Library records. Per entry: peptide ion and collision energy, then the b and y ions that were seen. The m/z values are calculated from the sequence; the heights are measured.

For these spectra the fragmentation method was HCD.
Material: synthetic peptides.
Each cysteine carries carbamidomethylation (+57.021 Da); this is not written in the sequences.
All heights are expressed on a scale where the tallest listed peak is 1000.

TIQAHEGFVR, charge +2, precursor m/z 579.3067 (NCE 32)
'1056.558' '9' [y9]
'983.495' '13' [b9]
'943.474' '1000' [y8]
'884.426' '32' [b8]
'815.416' '859' [y7]
'744.379' '717' [y6]
'737.358' '13' [b7]
'680.336' '59' [b6]
'607.320' '403' [y5]
'551.294' '59' [b5]
'528.783' '180' [y9 2+]
'478.277' '395' [y4]
'472.241' '355' [y8 2+]
'421.256' '25' [y3]
'414.235' '59' [b4]
'408.212' '152' [y7 2+]
'372.693' '295' [y6 2+]
'343.198' '189' [b3]
'274.187' '57' [y2]
'215.139' '258' [b2]
'175.119' '178' [y1]

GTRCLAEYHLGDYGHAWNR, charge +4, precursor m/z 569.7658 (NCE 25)
'1088.494' '32' [b9]
'1075.470' '41' [y9]
'951.435' '308' [b8]
'809.363' '51' [y13 2+]
'797.359' '731' [b14 2+]
'788.372' '532' [b7]
'768.849' '57' [b13 2+]
'744.842' '120' [y12 2+]
'701.315' '53' [b18 3+]
'687.317' '1000' [b12 2+]
'663.310' '384' [y11 2+]
'663.300' '384' [b17 3+]
'659.329' '94' [b6]
'654.629' '52' [y16 3+]
'629.803' '35' [b11 2+]
'601.293' '391' [b10 2+]
'601.285' '391' [y15 3+]
'601.274' '391' [b16 3+]
'594.781' '804' [y10 2+]
'577.595' '652' [b15 3+]
'563.590' '34' [y14 3+]
'546.278' '852' [y4]
'544.751' '560' [b9 2+]
'539.911' '62' [y13 3+]
'538.239' '645' [y9 2+]
'509.728' '33' [y8 2+]
'496.897' '733' [y12 3+]
'475.241' '359' [y3]
'475.208' '34' [b4]
'452.215' '923' [y7 2+]
'442.543' '359' [y11 3+]
'342.172' '259' [y5 2+]
'315.178' '48' [b3]
'289.162' '73' [y2]
'273.643' '38' [y4 2+]
'175.119' '95' [y1]
'159.076' '30' [b2]

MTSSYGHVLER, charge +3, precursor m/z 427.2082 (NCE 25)
'1047.522' '8' [y9]
'960.490' '78' [y8]
'873.458' '117' [y7]
'710.394' '294' [y6]
'653.373' '117' [y5]
'574.788' '792' [y10 2+]
'524.265' '1000' [y9 2+]
'516.314' '204' [y4]
'480.749' '308' [y8 2+]
'437.233' '239' [y7 2+]
'417.246' '161' [y3]
'382.655' '8' [b7 2+]
'355.701' '125' [y6 2+]
'327.190' '122' [y5 2+]
'320.127' '29' [b3]
'304.162' '53' [y2]
'233.095' '144' [b2]
'175.119' '92' [y1]

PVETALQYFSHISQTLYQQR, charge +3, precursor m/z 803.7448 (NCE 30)
'1670.828' '68' [y13]
'1507.765' '105' [y12]
'1360.697' '182' [y11]
'1273.665' '134' [y10]
'1156.587' '260' [y19 2+]
'1136.606' '319' [y9]
'1107.053' '923' [y18 2+]
'1049.530' '39' [b9]
'1042.532' '512' [y17 2+]
'1023.522' '869' [y8]
'992.008' '295' [y16 2+]
'956.489' '447' [y15 2+]
'936.490' '174' [y7]
'902.462' '70' [b8]
'899.947' '274' [y14 2+]
'835.918' '290' [y13 2+]
'808.431' '238' [y6]
'801.402' '22' [b14 2+]
'754.386' '158' [y12 2+]
'739.398' '88' [b7]
'737.372' '39' [b13 2+]
'707.383' '160' [y5]
'693.856' '44' [b12 2+]
'680.852' '113' [y11 2+]
'637.314' '296' [b11 2+]
'611.340' '99' [b6]
'594.299' '339' [y4]
'498.256' '225' [b5]
'431.236' '161' [y3]
'427.219' '200' [b4]
'326.171' '612' [b3]
'303.178' '93' [y2]
'197.128' '1000' [b2]
'175.119' '162' [y1]

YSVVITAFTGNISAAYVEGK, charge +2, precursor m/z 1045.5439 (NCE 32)
'1528.764' '721' [y15]
'1356.679' '604' [y13]
'1209.611' '444' [y12]
'1108.563' '812' [y11]
'937.499' '400' [y9]
'824.415' '738' [y8]
'737.383' '543' [y7]
'666.346' '467' [y6]
'595.309' '905' [y5]
'449.239' '725' [b4]
'432.245' '536' [y4]
'350.171' '1000' [b3]
'333.177' '586' [y3]
'251.103' '498' [b2]
'204.134' '433' [y2]

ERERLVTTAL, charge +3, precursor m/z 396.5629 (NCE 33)
'528.793' '154' [b9 2+]
'493.275' '669' [b8 2+]
'442.751' '202' [b7 2+]
'392.227' '146' [b6 2+]
'342.693' '51' [b5 2+]
'286.151' '215' [b2]
'203.139' '99' [y2]
'132.102' '1000' [y1]

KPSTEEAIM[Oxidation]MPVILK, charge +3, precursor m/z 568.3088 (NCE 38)
'1134.517' '23' [b10]
'1003.477' '45' [b9]
'960.562' '25' [y8]
'856.441' '306' [b8]
'847.478' '239' [y7]
'743.357' '1000' [b7]
'700.443' '312' [y6]
'672.320' '386' [b6]
'569.402' '715' [y5]
'543.277' '132' [b5]
'516.303' '28' [y9 2+]
'502.242' '14' [b9 2+]
'472.349' '53' [y4]
'424.243' '16' [y7 2+]
'414.235' '14' [b4]
'373.281' '271' [y3]
'372.182' '19' [b7 2+]
'336.664' '24' [b6 2+]
'313.187' '32' [b3]
'285.205' '83' [y5 2+]
'260.197' '289' [y2]
'226.155' '139' [b2]
'187.144' '18' [y3 2+]
'157.097' '21' [b3 2+]
'147.113' '338' [y1]

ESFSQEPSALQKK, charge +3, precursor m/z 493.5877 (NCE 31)
'1115.605' '20' [y10]
'1028.573' '13' [y9]
'900.515' '198' [y8]
'771.472' '1000' [y7]
'708.284' '17' [b6]
'675.357' '22' [y12 2+]
'674.420' '234' [y6]
'666.825' '15' [b12 2+]
'631.841' '212' [y11 2+]
'587.388' '158' [y5]
'579.241' '25' [b5]
'558.306' '918' [y10 2+]
'516.350' '176' [y4]
'514.790' '148' [y9 2+]
'451.182' '19' [b4]
'450.761' '101' [y8 2+]
'403.266' '112' [y3]
'386.240' '777' [y7 2+]
'364.150' '17' [b3]
'337.713' '39' [y6 2+]
'294.197' '28' [y5 2+]
'275.208' '126' [y2]
'258.679' '20' [y4 2+]
'217.082' '70' [b2]
'147.113' '132' [y1]

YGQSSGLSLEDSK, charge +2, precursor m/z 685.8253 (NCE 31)
'1207.580' '315' [y12]
'1022.500' '1000' [y10]
'935.468' '719' [y9]
'848.436' '665' [y8]
'791.415' '235' [y7]
'693.320' '56' [b7]
'678.330' '811' [y6]
'604.294' '43' [y12 2+]
'591.298' '295' [y5]
'575.783' '67' [y11 2+]
'478.214' '300' [y4]
'436.183' '99' [b4]
'349.151' '360' [b3]
'234.145' '465' [y2]
'221.092' '317' [b2]
'147.113' '257' [y1]

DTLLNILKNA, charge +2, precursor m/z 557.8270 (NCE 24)
'1025.599' '56' [b9]
'911.556' '106' [b8]
'898.572' '187' [y8]
'785.488' '567' [y7]
'783.461' '360' [b7]
'672.404' '1000' [y6]
'670.377' '478' [b6]
'558.361' '342' [y5]
'557.293' '320' [b5]
'513.303' '191' [b9 2+]
'500.314' '25' [y9 2+]
'456.282' '93' [b8 2+]
'449.790' '264' [y8 2+]
'445.277' '517' [y4]
'443.250' '394' [b4]
'393.248' '34' [y7 2+]
'336.706' '7' [y6 2+]
'332.193' '725' [y3]
'330.166' '605' [b3]
'217.082' '352' [b2]
'204.098' '557' [y2]

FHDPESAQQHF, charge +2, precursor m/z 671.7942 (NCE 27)
'1058.454' '694' [y9]
'1040.443' '180' [b9]
'943.427' '1000' [y8]
'912.385' '64' [b8]
'846.374' '41' [y7]
'784.326' '22' [b7]
'717.331' '77' [y6]
'630.299' '37' [y5]
'626.257' '25' [b5]
'598.260' '341' [y10 2+]
'589.255' '183' [b10 2+]
'559.262' '34' [y4]
'431.204' '25' [y3]
'400.162' '738' [b3]
'303.145' '149' [y2]
'285.135' '871' [b2]

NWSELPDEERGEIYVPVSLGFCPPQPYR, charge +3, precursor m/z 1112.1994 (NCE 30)
'1817.834' '160' [b15]
'1779.889' '22' [y15]
'1718.766' '67' [b14]
'1616.825' '30' [y14]
'1555.702' '59' [b13]
'1517.757' '1000' [y13]
'1517.734' '1000' [y26 2+]
'1474.218' '44' [y25 2+]
'1442.618' '82' [b12]
'1420.704' '82' [y12]
'1353.155' '370' [y23 2+]
'1321.636' '368' [y11]
'1304.629' '29' [y22 2+]
'1256.554' '45' [b10]
'1247.115' '82' [y21 2+]
'1234.604' '205' [y10]
'1182.594' '41' [y20 2+]
'1121.520' '686' [y9]
'1118.073' '33' [y19 2+]
'1064.498' '225' [y8]
'917.430' '311' [y7]
'909.421' '33' [b15 2+]
'859.886' '23' [b14 2+]
'778.355' '45' [b13 2+]
'759.382' '142' [y13 2+]
'757.399' '822' [y6]
'727.341' '18' [b6]
'721.813' '54' [b12 2+]
'660.346' '125' [y5]
'630.288' '107' [b5]
'563.294' '19' [y4]
'517.204' '139' [b4]
'435.235' '298' [y3]
'388.162' '98' [b3]
'338.182' '15' [y2]
'330.677' '31' [y5 2+]
'301.130' '485' [b2]
'175.119' '120' [y1]

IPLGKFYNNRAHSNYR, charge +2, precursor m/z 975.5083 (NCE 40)
'1203.663' '54' [b10]
'918.966' '465' [y15 2+]
'903.454' '56' [y7]
'870.440' '55' [y14 2+]
'819.476' '37' [b7]
'813.898' '110' [y13 2+]
'785.387' '76' [y12 2+]
'747.353' '471' [y6]
'721.340' '57' [y11 2+]
'706.383' '93' [b12 2+]
'676.316' '380' [y5]
'656.413' '54' [b6]
'647.805' '54' [y10 2+]
'566.274' '55' [y9 2+]
'539.257' '299' [y4]
'509.345' '130' [b5]
'509.252' '52' [y8 2+]
'452.225' '182' [y3]
'381.250' '101' [b4]
'338.182' '161' [y2]
'324.228' '68' [b3]
'211.144' '1000' [b2]
'175.119' '724' [y1]

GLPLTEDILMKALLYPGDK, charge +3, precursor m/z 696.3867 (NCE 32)
'1248.702' '77' [y11]
'1135.618' '93' [y10]
'1004.578' '126' [y9]
'959.024' '500' [y17 2+]
'910.497' '439' [y16 2+]
'876.483' '296' [y8]
'853.955' '1000' [y15 2+]
'805.445' '168' [y7]
'803.431' '152' [y14 2+]
'738.910' '59' [y13 2+]
'692.361' '237' [y6]
'681.397' '118' [y12 2+]
'611.340' '100' [b6]
'579.277' '339' [y5]
'568.313' '72' [y10 2+]
'502.792' '75' [y9 2+]
'416.214' '844' [y4]
'381.250' '26' [b4]
'319.161' '68' [y3]
'268.166' '97' [b3]
'262.140' '48' [y2]
'171.113' '172' [b2]
'147.113' '120' [y1]